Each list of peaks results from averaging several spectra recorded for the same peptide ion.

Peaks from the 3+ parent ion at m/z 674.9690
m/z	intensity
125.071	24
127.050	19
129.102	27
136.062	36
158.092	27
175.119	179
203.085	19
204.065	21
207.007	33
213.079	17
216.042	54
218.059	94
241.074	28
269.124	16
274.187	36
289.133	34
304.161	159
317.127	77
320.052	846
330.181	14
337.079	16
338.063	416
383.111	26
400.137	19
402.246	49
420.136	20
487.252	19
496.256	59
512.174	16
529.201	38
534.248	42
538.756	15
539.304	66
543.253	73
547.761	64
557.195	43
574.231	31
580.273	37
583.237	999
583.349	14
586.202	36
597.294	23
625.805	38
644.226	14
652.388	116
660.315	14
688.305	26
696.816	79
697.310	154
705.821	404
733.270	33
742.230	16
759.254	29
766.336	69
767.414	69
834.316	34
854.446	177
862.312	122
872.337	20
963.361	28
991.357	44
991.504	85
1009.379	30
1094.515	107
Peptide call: IEIAY[+79.9663]CGVCHSDLHQVR
Reliability: fairly high, 85%
Other possibilities: IEIAY[+79.9663]CGVCHSDIHQVR (very low, 15%)
Modified residues: phosphorylation on Y5 | Bond coverage: 11 of 16 | Residues whose order the peaks leave open: I1-C6
Labelled peaks for the first candidate: 158.092 [y1-NH3]; 175.119 [y1]; 216.042 [imm Y(ph)]; 274.187 [y2]; 402.246 [y3]; 487.252 [y8-H2O(2+)]; 496.256 [y8(2+)]; 538.756 [y9-H2O(2+)]; 539.304 [y4]; 547.761 [y9(2+)]; 557.195 [int. EIAY[+79.9663]]; 597.294 [y10(2+)]; 625.805 [y11(2+)]; 652.388 [y5]; 767.414 [y6]; 854.446 [y7]; 991.504 [y8]; 1094.515 [y9]

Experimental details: Species sampled: Escherichia coli. Precursors were fragmented using HCD.